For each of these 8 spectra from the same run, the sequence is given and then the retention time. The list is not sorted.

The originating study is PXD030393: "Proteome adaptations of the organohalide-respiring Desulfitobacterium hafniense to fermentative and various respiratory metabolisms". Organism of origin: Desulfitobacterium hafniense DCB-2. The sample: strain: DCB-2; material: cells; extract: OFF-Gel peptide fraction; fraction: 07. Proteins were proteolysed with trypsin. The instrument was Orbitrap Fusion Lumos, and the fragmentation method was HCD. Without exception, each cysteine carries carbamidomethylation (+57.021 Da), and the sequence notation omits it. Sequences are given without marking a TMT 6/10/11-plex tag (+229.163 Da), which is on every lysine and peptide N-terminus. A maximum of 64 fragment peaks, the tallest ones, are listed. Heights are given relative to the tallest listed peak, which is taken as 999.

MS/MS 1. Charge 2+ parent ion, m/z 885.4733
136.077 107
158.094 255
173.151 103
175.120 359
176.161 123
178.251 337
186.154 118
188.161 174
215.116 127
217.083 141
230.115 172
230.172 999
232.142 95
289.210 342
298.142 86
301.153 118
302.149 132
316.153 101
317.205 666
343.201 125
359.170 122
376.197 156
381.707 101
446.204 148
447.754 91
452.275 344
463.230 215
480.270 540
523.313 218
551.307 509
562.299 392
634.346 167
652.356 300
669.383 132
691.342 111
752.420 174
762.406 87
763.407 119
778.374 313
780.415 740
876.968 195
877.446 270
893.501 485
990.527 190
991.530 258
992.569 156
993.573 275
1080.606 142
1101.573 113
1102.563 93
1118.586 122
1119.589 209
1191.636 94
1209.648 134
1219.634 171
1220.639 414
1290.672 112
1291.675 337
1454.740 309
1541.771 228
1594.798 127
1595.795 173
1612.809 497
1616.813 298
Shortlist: {"SYATQLVSEVSGSGR": "99%"}
Identified fragments: cleaved tag (230.172); b5 (780.415); b1 (317.205); b2 (480.270); b3 (551.307); b6 (893.501); y6 (562.299); y1 (175.120); a2 (452.275); a1 (289.210); y8 (778.374); b4 (652.356); y9 (877.446); y1-NH3 (158.094); a3 (523.313); y5 (463.230); y10 (990.527); a5 (752.420); internal TQ (230.115); y12 (1219.634); b4-H2O (634.346); y4 (376.197); b7 (992.569); y5-NH3 (446.204); internal SE (217.083); y3-NH3 (302.149); y2-NH3 (215.116); internal TQL (343.201); y4-NH3 (359.170); y11 (1118.586); internal ATQ (301.153); y13 (1290.672); y7 (691.342); Imm-Y (136.077); internal VSE (316.153); y2 (232.142); b5-H2O (762.406); internal VSE-H2O (298.142)
tR = 88.5 min

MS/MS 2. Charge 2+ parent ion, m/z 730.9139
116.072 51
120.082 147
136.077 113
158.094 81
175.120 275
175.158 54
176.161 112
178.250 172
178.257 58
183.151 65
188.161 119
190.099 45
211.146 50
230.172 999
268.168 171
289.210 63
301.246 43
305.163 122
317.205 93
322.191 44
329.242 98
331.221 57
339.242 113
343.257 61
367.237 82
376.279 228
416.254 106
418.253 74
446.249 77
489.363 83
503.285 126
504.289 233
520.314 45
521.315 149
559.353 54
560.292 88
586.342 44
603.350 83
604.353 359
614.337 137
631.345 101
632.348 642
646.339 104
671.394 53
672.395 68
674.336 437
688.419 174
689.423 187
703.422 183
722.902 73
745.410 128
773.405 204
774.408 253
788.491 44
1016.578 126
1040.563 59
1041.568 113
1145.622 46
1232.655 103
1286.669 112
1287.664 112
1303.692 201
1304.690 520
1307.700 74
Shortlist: {"SENNVPLGVFR": "99%"}
Identified fragments: cleaved tag (230.172); b4 (674.336); y1 (175.120); b5 (773.405); y6 (688.419); internal PLG (268.168); Imm-F (120.082); a5 (745.410); y2-NH3 (305.163); a4 (646.339); b1 (317.205); b3 (560.292); internal VPLG (367.237); y1-NH3 (158.094); b2 (446.249); a2 (418.253); a1 (289.210); b8 (1040.563); y6-NH3 (671.394); y2 (322.191)
tR = 85.0 min

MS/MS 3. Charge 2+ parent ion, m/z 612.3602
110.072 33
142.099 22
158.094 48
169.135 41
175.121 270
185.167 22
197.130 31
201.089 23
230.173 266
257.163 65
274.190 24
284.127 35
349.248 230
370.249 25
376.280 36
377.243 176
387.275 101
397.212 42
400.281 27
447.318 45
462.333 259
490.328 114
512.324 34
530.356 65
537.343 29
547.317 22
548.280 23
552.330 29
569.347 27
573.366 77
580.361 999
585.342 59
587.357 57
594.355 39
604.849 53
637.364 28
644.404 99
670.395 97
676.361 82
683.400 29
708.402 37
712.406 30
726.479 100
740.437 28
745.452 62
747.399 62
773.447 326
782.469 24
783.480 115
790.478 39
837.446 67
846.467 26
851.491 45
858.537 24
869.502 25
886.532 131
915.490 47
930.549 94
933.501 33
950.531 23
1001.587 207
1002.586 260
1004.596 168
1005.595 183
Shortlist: {"FIM[Oxidation]AELVR": "99%"}
Identified fragments: precursor-CH4SO++ (580.361); b5-CH4SO (773.447); y1 (175.121); cleaved tag (230.173); a2 (462.333); a1 (349.248); b1 (377.243); b6-CH4SO (886.532); y7-CH4SO (783.480); b2 (490.328); y3 (387.275); b4-CH4SO (644.404); y6-CH4SO (670.395); b3-CH4SO (573.366); b5 (837.446); y2-NH3 (257.163); y5 (587.357); y1-NH3 (158.094); b4 (708.402); b3 (637.364); y5-H2O (569.347); y3-NH3 (370.249); y2 (274.190); b6 (950.531)
tR = 88.8 min

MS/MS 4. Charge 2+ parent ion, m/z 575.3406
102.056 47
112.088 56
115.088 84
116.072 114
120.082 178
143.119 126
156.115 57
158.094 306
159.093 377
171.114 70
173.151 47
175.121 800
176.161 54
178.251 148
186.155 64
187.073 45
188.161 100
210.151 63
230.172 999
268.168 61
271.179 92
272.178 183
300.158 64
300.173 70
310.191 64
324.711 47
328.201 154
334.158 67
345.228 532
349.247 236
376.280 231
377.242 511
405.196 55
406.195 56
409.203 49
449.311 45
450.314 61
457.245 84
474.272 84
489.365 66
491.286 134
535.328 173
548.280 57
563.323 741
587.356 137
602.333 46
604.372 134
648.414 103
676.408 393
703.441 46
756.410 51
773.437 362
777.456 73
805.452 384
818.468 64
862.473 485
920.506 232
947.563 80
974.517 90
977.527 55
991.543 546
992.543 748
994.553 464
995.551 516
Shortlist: {"FWIEGLR": "99%"}
Identified fragments: cleaved tag (230.172); y1 (175.121); b2 (563.323); y3 (345.228); b1 (377.242); b5 (862.473); b3 (676.408); b4 (805.452); Imm-W (159.093); y6 (773.437); y1-NH3 (158.094); a1 (349.247); internal WI-CO (272.178); Imm-F (120.082); a2 (535.328); y3-NH3 (328.201); y5 (587.356); internal GL-CO (143.119); a3 (648.414); y2-NH3 (271.179); y4 (474.272); y4-NH3 (457.245); a4 (777.456); internal GL (171.114); internal WI (300.173); internal IEG (300.158); Imm-R-NH3 (112.088); y6-NH3 (756.410); Imm-E (102.056); internal EG (187.073)
tR = 103.2 min

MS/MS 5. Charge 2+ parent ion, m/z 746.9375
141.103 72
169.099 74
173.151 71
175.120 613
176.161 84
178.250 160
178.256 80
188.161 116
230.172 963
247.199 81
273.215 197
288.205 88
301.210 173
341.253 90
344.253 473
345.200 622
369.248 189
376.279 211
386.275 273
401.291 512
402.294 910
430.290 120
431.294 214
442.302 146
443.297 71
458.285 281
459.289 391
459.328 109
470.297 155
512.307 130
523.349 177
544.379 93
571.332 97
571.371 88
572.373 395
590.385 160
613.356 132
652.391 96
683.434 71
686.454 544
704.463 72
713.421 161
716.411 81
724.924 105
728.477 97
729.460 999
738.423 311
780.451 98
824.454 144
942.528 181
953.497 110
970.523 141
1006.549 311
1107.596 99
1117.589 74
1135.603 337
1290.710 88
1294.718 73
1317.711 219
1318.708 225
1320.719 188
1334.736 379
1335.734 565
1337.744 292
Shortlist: {"RTPEQEFK": "99%"}
Identified fragments: cleaved tag (230.172); precursor-NH3++ (738.423); y6 (1006.549); b1 (386.275); y1 (376.279); a6 (942.528); y2 (523.349); b4 (713.421); b2-NH3 (470.297); b5-NH3 (824.454); b6 (970.523); b6-NH3 (953.497); a2 (459.328); y7 (1107.596); y4 (780.451); y3 (652.391); b7 (1117.589)
tR = 57.0 min

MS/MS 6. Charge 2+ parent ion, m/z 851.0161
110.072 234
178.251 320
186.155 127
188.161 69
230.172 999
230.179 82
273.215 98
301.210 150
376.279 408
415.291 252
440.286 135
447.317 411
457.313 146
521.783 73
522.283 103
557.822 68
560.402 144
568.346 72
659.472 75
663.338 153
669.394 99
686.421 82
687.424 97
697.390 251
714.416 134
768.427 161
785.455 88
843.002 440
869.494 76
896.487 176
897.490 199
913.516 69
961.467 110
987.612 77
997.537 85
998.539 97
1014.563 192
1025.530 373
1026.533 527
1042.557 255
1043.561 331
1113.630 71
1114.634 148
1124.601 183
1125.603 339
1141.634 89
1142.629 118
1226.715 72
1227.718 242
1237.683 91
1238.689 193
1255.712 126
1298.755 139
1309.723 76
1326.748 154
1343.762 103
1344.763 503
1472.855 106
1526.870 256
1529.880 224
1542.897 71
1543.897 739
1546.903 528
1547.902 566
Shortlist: {"ARQEAQEVIAK": "99%"}
Identified fragments: cleaved tag (230.172); y2 (447.317); y1 (376.279); b7-NH3 (1025.530); b7 iso1 (1043.561); b7 (1042.557); b4-NH3 (697.390); b6-NH3 iso1 (897.490); a7 (1014.563); b8-NH3 (1124.601); b6-NH3 (896.487); b5-NH3 (768.427); b1 (301.210); b2 (457.313); y3 (560.402); b2-NH3 (440.286); b4 (714.416); b8 iso1 (1142.629); a1 (273.215); b9-NH3 (1237.683); b8 (1141.634); b5 (785.455); a4 (686.421); y7 (987.612); y4 (659.472); b7++ (521.783); y9-H2O (1226.715); b3-NH3 (568.346); a8 (1113.630); b6 (913.516)
tR = 61.3 min

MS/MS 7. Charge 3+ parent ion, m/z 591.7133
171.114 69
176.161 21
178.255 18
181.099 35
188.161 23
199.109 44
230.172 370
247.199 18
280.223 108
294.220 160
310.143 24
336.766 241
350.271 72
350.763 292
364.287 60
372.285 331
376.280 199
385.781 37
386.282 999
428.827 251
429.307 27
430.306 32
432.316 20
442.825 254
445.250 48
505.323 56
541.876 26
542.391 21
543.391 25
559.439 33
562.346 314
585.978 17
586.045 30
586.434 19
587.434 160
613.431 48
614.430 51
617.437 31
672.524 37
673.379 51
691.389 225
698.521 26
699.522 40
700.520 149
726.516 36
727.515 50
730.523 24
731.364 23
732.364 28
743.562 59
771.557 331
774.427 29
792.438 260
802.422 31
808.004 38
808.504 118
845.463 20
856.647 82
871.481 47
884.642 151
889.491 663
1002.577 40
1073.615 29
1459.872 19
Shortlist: {"KIAIPTEGEK": "99%"}
Identified fragments: b3++ (386.282); y6 (889.491); cleaved tag (230.172); b3 (771.557); y3 (562.346); b2++ (350.763); y5 (792.438); b4++ (442.825); y4 (691.389); y1 (376.280); b1 (587.434); b1++ (294.220); b4 (884.642); b2 (700.520); a4 (856.647); internal PT-CO (171.114); a3 (743.562); y2 (505.323); y4-H2O (673.379); y6++ (445.250); y6-H2O (871.481); internal PT (199.109); y7 (1002.577); a2 (672.524); internal PT-H2O (181.099); a1 (559.439); y5-H2O (774.427); y8 (1073.615); b6++ (541.876)
tR = 75.3 min

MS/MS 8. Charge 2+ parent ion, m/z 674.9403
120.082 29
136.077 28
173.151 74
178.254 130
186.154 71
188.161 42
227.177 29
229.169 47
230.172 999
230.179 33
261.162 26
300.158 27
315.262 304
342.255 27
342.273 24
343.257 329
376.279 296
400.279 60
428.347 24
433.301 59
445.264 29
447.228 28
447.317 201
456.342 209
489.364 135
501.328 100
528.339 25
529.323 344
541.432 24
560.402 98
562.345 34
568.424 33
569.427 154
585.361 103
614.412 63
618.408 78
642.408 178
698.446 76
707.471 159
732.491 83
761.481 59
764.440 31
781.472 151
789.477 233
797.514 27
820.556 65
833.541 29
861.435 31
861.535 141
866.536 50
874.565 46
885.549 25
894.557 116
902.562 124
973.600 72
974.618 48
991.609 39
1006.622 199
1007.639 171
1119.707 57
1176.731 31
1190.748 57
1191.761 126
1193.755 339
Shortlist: {"IGEIFLAK": "99%"}
Identified fragments: cleaved tag (230.172); b3 (529.323); b1 (343.257); a1 (315.262); y1 (376.279); b5 (789.477); y2 (447.317); y7 (1006.622); b4 (642.408); y4 (707.471); b6 (902.562); a3 (501.328); y3 (560.402); b7 (973.600); y5 (820.556); a4 (614.412); b2 (400.279); a5 (761.481); a6 (874.565); Imm-F (120.082); internal GEIF (447.228); internal GEI (300.158)
Another precursor seems to contribute: ILLYEIK [z=2] - b2 (456.342); y2 (489.364); b3 (569.427); y3 (618.408); b4 (732.491); y4 (781.472); b5 (861.535); y5 (894.557); b6 (974.618); y6 (1007.639)
tR = 106.4 min